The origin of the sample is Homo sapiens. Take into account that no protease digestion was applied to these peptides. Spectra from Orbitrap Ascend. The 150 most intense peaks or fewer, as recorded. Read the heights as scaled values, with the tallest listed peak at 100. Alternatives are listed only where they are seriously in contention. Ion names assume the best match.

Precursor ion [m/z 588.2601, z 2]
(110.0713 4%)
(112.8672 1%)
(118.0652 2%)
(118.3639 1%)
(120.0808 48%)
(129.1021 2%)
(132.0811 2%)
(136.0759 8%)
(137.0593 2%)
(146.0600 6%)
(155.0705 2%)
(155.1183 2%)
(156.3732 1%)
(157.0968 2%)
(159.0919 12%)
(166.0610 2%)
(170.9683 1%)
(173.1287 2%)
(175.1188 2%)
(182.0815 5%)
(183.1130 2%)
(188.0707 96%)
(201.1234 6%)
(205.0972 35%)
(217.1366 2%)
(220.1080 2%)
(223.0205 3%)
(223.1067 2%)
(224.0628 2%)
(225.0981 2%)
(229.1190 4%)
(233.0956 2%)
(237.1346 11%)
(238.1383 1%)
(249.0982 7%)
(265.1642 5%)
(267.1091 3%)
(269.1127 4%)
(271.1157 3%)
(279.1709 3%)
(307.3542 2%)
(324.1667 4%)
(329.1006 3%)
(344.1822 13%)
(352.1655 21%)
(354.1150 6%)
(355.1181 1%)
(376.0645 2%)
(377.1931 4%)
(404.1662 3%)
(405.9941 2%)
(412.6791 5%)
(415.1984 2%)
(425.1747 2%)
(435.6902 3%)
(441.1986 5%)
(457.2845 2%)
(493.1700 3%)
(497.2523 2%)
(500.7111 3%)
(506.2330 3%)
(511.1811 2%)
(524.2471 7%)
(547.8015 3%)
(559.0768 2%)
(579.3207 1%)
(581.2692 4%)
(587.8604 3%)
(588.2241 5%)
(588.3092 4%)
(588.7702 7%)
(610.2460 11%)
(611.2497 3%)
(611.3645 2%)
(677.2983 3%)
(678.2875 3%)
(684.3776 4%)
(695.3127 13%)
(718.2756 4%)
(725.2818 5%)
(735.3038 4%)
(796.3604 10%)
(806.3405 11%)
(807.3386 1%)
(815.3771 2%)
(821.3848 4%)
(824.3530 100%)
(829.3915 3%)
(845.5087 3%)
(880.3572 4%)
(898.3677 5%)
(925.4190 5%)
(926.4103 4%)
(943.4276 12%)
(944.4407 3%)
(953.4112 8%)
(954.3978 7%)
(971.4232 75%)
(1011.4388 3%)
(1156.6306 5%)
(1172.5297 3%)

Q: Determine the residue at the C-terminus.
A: The residue is tryptophan (W).

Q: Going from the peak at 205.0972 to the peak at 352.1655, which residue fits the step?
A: Peak-to-peak difference 147.0683; matches phenylalanine (F), residue mass 147.0684.

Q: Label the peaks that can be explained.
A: 110.0713 = imm H, 120.0808 = imm F, 159.0919 = imm W, 205.0972 = y1, 225.0981 = internal HS, 237.1346 = b2, 238.1383 = b2 M+1, 324.1667 = b3, 352.1655 = y2, 377.1931 = b4-H2O, 404.1662 = b8-NH3²⁺, 412.6791 = b8²⁺, 425.1747 = internal HSAE, 506.2330 = b5-H2O, 524.2471 = b5, 581.2692 = b6, 677.2983 = b7-H2O, 678.2875 = b7-NH3, 695.3127 = b7, 796.3604 = a8, 806.3405 = b8-H2O, 807.3386 = b8-H2O M+1, 824.3530 = b8, 943.4276 = a9, 953.4112 = b9-H2O, 954.3978 = b9-NH3, 971.4232 = b9

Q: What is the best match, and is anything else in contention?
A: VHSAEGNEFW (99%)

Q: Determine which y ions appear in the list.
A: y1 and y2.